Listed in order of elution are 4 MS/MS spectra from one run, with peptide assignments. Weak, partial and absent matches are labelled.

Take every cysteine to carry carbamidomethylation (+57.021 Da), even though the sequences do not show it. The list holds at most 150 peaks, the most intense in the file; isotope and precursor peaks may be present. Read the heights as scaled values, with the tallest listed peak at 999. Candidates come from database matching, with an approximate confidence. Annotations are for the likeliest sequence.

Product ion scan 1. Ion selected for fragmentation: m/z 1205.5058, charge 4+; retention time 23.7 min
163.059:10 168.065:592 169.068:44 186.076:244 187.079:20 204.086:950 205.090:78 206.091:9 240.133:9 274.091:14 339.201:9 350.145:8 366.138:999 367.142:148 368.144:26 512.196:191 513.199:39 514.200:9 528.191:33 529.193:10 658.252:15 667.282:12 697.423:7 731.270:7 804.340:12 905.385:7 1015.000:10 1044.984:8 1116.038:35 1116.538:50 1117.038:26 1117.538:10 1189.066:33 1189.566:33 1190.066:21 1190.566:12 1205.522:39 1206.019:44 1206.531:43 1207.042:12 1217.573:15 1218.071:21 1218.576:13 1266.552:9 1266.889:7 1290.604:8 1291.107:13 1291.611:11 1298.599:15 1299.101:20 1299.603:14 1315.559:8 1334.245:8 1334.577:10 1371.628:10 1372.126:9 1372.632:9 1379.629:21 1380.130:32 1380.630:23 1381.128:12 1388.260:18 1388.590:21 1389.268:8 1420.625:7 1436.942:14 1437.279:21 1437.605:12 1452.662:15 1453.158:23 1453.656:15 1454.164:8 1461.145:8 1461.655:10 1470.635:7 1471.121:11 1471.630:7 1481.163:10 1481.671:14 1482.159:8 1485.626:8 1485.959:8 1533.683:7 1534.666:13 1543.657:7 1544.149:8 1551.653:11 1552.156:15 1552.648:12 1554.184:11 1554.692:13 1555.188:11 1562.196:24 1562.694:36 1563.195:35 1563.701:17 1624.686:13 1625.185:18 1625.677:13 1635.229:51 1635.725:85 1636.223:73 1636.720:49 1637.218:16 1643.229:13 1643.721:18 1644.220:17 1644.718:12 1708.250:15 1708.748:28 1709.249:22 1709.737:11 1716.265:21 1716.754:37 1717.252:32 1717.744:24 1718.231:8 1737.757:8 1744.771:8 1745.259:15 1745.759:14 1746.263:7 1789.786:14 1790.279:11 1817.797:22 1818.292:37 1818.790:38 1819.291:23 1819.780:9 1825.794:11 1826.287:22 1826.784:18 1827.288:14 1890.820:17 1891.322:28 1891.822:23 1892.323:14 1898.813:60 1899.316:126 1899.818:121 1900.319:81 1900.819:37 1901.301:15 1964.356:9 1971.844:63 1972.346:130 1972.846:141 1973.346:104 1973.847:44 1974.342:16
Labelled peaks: no assignments
Top candidate: unidentified

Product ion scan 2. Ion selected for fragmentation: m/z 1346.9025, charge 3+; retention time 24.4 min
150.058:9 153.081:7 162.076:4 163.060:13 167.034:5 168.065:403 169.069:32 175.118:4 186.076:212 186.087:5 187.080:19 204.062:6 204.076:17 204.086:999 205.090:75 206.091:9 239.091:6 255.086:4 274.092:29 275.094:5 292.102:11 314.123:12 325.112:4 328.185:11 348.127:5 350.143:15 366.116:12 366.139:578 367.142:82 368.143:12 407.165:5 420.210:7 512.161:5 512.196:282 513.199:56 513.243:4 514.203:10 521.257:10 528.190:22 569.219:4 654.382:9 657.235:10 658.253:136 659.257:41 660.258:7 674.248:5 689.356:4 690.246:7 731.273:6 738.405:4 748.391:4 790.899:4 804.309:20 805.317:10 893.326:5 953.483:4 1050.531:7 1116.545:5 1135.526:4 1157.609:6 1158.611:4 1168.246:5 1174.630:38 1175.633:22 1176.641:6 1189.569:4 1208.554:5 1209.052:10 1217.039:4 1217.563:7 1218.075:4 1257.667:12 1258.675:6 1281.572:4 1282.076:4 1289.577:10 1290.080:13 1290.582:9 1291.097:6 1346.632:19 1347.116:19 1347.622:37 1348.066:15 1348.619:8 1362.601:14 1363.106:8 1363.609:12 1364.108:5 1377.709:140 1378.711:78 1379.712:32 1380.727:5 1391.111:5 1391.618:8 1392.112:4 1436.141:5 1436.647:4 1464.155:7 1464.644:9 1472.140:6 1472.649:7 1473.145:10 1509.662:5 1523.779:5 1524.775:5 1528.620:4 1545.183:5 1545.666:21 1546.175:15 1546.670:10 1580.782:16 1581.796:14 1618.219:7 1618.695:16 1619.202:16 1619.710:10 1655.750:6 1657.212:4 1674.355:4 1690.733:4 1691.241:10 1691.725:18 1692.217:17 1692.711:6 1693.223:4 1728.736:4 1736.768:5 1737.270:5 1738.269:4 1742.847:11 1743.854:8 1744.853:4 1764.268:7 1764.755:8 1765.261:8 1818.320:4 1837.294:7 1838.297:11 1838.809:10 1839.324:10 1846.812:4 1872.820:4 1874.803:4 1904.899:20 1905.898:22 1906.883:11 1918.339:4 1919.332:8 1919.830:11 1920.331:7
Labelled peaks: y5 = 521.257; b3 = 328.185; oxonium HexNAc-2H2O = 168.065; oxonium HexNAc-H2O = 186.076; oxonium HexNAc = 204.086; oxonium HexHexNAc = 366.139; oxonium HexHexNAcFuc = 512.196; oxonium Hex2HexNAc = 528.190; Y0 = 1174.630; Y1 = 1377.709; Y2 = 1580.782; Y3 = 1742.847; Y4 = 1904.899; oxonium HexNAc-2H2O 13C = 169.069; oxonium HexNAc-H2O 13C = 187.080; oxonium HexNAc 13C = 205.090; oxonium HexNAc 13C2 = 206.091; oxonium HexHexNAc 13C = 367.142; oxonium HexHexNAc 13C2 = 368.143; oxonium HexHexNAcFuc 13C = 513.199; oxonium HexHexNAcFuc 13C2 = 514.203; Y0 13C = 1175.633; Y0 13C2 = 1176.641; Y1 13C = 1378.711; Y1 13C2 = 1379.712; Y1 13C3 = 1380.727; Y2 13C = 1581.796; Y3 13C = 1743.854; Y3 13C2 = 1744.853; Y4 13C = 1905.898
Top candidate: IVDVNLTSEGK carrying about 2864 Da of N-glycan of unsettled composition
Posterior probability: 0.90

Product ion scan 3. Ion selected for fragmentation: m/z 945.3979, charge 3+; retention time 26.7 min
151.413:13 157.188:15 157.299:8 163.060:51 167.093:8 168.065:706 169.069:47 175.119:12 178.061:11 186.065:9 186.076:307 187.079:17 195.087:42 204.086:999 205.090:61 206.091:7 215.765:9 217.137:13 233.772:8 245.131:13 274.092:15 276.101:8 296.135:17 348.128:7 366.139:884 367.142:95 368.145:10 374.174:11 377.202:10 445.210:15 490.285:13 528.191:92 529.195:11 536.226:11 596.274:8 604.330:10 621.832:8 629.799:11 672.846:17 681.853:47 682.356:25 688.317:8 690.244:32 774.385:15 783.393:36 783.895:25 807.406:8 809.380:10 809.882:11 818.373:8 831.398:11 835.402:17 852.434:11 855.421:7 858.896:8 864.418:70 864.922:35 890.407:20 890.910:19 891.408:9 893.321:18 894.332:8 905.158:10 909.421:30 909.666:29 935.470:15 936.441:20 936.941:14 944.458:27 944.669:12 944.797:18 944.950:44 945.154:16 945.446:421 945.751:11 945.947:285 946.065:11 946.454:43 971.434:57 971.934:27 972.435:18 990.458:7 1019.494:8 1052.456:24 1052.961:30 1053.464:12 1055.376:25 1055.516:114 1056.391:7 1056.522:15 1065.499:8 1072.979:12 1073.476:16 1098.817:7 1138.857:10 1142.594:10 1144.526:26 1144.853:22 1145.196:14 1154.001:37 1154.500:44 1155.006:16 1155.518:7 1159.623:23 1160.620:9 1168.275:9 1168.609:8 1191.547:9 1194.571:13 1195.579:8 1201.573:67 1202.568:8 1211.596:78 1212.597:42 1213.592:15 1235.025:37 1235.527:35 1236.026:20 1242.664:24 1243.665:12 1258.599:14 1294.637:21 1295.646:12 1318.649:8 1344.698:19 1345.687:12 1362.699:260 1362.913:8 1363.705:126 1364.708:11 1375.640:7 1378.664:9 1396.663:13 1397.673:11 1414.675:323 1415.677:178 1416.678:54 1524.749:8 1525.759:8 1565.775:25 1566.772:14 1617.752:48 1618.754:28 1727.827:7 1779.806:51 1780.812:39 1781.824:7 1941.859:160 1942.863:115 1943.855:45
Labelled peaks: y3 = 377.202; y4 = 490.285; b2 = 245.131; b3 = 374.174; b4 = 445.210; b7 = 835.402; b8 = 936.441; a2 = 217.137; a7 = 807.406; oxonium HexNAc-2H2O = 168.065; oxonium HexNAc-H2O = 186.076; oxonium HexNAc = 204.086; oxonium HexHexNAc = 366.139; oxonium Hex2HexNAc = 528.191; Y3(2+) = 890.407; Y4(2+) = 971.434; Y5(2+) = 1052.456; Y0 = 1211.596; Y1 = 1414.675; Y2 = 1617.752; Y3 = 1779.806; Y4 = 1941.859; oxonium HexNAc-2H2O 13C = 169.069; oxonium HexNAc-H2O 13C = 187.079; oxonium HexNAc 13C = 205.090; oxonium HexNAc 13C2 = 206.091; oxonium HexHexNAc 13C = 367.142; oxonium HexHexNAc 13C2 = 368.145; oxonium Hex2HexNAc 13C = 529.195; Y3(2+) 13C = 890.910; Y3(2+) 13C2 = 891.408; Y4(2+) 13C = 971.934; Y4(2+) 13C2 = 972.435; Y5(2+) 13C = 1052.961; Y5(2+) 13C2 = 1053.464; Y0 13C = 1212.597; Y0 13C2 = 1213.592; Y1 13C = 1415.677; Y1 13C2 = 1416.678; Y2 13C = 1618.754; Y3 13C = 1780.812; Y3 13C2 = 1781.824; Y4 13C = 1942.863; Y4 13C2 = 1943.855
Top candidate: MLEAYN[Glycan:HexNAc4Hex5]LTEK
Posterior probability: 0.90
Modified residues: an N-glycan of composition HexNAc4Hex5 on N6
Formula: C115H188N16O63S
Error: -0.0 ppm
Intensity explained: 62%
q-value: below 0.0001
Stretches of unproven order: M1-L2, Y5-N6, E9-K10

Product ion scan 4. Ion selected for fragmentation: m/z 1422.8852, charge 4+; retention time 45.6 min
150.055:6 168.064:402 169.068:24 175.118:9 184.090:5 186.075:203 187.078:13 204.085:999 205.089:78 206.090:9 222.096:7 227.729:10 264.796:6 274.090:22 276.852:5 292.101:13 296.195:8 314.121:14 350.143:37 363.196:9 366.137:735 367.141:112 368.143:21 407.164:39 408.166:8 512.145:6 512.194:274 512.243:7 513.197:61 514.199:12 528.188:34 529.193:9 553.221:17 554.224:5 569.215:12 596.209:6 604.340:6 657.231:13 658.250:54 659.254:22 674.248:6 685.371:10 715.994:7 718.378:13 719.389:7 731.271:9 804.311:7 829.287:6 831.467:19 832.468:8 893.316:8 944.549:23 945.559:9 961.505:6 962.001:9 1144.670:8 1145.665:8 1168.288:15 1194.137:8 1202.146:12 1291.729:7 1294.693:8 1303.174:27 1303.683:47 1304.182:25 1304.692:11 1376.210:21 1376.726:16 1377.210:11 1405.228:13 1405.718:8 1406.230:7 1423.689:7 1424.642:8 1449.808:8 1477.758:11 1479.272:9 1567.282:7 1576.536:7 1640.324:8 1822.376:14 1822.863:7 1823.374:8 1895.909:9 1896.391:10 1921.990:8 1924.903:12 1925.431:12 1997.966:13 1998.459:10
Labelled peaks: no assignments
Top candidate: no peptide assigned

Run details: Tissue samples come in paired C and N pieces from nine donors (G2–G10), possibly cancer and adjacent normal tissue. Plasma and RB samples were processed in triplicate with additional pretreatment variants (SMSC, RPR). Peptides were generated by digestion with trypsin. MS2 fragmentation method: HCD.